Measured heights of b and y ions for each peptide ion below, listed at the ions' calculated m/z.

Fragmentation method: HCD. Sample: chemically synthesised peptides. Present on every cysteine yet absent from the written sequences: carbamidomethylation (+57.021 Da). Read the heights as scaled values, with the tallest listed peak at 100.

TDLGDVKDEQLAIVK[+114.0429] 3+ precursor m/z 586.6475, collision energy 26
217.082 (59%) (b2)
237.158 (2%) (y3^2+)
261.156 (100%) (y1)
272.676 (2%) (y4^2+)
329.218 (2%) (y5^2+)
330.166 (14%) (b3)
360.224 (91%) (y2)
387.187 (3%) (b4)
473.308 (31%) (y3)
487.227 (2%) (b9^2+)
502.214 (7%) (b5)
544.345 (25%) (y4)
551.257 (18%) (b10^2+)
579.330 (3%) (y9^2+)
601.283 (7%) (b6)
607.799 (18%) (b11^2+)
628.864 (7%) (y10^2+)
643.317 (29%) (b12^2+)
657.429 (8%) (y5)
686.378 (13%) (y11^2+)
699.859 (6%) (b13^2+)
714.888 (45%) (y12^2+)
729.378 (1%) (b7)
749.393 (2%) (b14^2+)
771.430 (47%) (y13^2+)
828.944 (8%) (y14^2+)
844.405 (2%) (b8)
973.447 (5%) (b9)
1029.557 (1%) (y8)
1101.506 (17%) (b10)
1214.590 (3%) (b11)
1285.627 (9%) (b12)
1398.711 (2%) (b13)

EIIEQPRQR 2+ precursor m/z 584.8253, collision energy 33
175.119 (44%) (y1)
243.134 (87%) (b2)
278.669 (7%) (y4^2+)
303.178 (11%) (y2)
342.699 (100%) (y5^2+)
356.218 (15%) (b3)
407.220 (16%) (y6^2+)
463.762 (45%) (y7^2+)
485.261 (14%) (b4)
520.304 (63%) (y8^2+)
556.331 (35%) (y4)
613.319 (8%) (b5)
684.390 (14%) (y5)
813.433 (23%) (y6)
866.473 (14%) (b7)
926.517 (21%) (y7)
994.532 (20%) (b8)

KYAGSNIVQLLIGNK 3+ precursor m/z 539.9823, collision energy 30
147.113 (6%) (y1)
261.156 (9%) (y2)
292.166 (1%) (b2)
311.153 (3%) (b6^2+)
318.177 (40%) (y3)
329.218 (1%) (y6^2+)
363.203 (1%) (b3)
367.695 (8%) (b7^2+)
393.248 (1%) (y7^2+)
417.229 (5%) (b8^2+)
431.261 (39%) (y4)
481.259 (6%) (b9^2+)
507.256 (6%) (b5)
537.801 (5%) (b10^2+)
544.345 (37%) (y5)
594.343 (1%) (b11^2+)
621.299 (66%) (b6)
657.429 (42%) (y6)
734.383 (100%) (b7)
785.488 (73%) (y7)
833.452 (20%) (b8)
884.556 (21%) (y8)
961.510 (19%) (b9)
1074.594 (10%) (b10)
1187.678 (2%) (b11)

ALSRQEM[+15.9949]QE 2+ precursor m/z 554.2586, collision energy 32
148.060 (28%) (y1)
185.128 (52%) (b2)
276.119 (18%) (y2)
416.703 (15%) (b7^2+)
556.320 (21%) (b5)
685.363 (80%) (b6)
832.398 (100%) (b7)
923.389 (74%) (y7)

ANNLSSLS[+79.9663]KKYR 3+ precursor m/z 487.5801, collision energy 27
175.119 (13%) (y1)
186.087 (67%) (b2)
297.690 (4%) (y4^2+)
300.130 (32%) (b3)
338.182 (15%) (y2)
413.214 (8%) (b4)
466.277 (9%) (y3)
481.247 (23%) (y7^2+)
524.763 (100%) (y8^2+)
581.305 (66%) (y9^2+)
594.372 (6%) (y4)
638.326 (94%) (y10^2+)
695.348 (24%) (y11^2+)
761.371 (6%) (y5)
874.455 (6%) (y6)
1048.519 (5%) (y8)

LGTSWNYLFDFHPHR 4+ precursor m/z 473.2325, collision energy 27
137.082 (2%) (y3^3+)
171.113 (4%) (b2)
175.119 (8%) (y1)
272.160 (2%) (b3)
273.648 (7%) (y4^2+)
312.178 (3%) (y2)
319.156 (5%) (y7^3+)
347.183 (19%) (y5^2+)
359.193 (3%) (b4)
404.696 (16%) (y6^2+)
409.231 (56%) (y3)
478.230 (100%) (y7^2+)
534.772 (45%) (y8^2+)
545.272 (2%) (b5)
546.290 (12%) (y4)
616.304 (19%) (y9^2+)
659.315 (9%) (b6)
673.325 (5%) (y10^2+)
693.358 (9%) (y5)
808.385 (10%) (y6)
809.881 (2%) (y12^2+)
822.378 (5%) (b7)
955.453 (7%) (y7)